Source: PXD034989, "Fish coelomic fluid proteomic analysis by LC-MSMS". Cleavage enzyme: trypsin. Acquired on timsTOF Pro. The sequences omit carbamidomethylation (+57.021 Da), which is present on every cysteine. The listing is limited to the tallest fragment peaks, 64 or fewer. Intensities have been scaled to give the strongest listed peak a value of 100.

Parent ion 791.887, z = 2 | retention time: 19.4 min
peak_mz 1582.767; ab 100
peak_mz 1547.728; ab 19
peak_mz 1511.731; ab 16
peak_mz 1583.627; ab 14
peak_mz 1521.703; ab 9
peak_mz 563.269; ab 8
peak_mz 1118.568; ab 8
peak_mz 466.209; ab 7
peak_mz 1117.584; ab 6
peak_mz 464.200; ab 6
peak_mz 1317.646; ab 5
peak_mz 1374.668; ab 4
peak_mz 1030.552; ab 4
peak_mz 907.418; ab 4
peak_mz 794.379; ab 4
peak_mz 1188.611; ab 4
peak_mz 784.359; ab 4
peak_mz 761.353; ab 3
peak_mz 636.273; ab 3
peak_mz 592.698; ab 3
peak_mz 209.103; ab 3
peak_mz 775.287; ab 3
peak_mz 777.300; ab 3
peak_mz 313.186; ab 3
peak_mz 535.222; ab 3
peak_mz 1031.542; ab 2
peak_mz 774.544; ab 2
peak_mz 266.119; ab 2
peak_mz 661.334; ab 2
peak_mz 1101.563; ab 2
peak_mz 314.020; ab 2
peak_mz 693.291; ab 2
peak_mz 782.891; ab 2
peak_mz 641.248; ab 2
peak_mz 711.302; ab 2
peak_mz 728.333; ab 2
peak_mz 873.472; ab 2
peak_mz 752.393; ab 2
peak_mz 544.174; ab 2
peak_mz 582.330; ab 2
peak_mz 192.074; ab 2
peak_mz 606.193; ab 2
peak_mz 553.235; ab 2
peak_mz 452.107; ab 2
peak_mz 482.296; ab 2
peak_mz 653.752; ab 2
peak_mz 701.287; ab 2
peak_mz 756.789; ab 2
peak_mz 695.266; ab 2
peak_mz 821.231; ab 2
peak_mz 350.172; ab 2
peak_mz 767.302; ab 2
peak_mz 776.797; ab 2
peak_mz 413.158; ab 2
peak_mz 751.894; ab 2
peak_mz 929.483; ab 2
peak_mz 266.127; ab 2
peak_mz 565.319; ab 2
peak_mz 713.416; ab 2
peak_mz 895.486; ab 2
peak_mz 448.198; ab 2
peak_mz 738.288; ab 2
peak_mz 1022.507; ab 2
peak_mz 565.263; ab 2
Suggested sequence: AHGEASTGPVLVDSDK
Est. probability: 99%
Lower-ranked matches: none in contention
Formula: C66H107N19O26 | Calculated monoisotopic mass: 1581.7635 Da | Cleavages seen: 12 of 15 | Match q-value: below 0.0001 | Precursor neutral mass: 1581.759 Da | Stretches of unproven order: P9-V10, D13-S14, D15-K16
Annotated peaks:
464.200  y4
563.269  y5
929.483  y9
1030.552  y10
1117.584  y11
1188.611  y12
1317.646  y13
1374.668  y14
1511.731  y15
209.103  b2
266.127  b3
466.209  b5
553.235  b6
711.302  b8
907.418  b10
661.334  b14++
448.198  b5-H2O
535.222  b6-H2O
636.273  b7-H2O
693.291  b8-H2O
1101.563  b12-H2O
782.891  prec-H2O++
1582.767  prec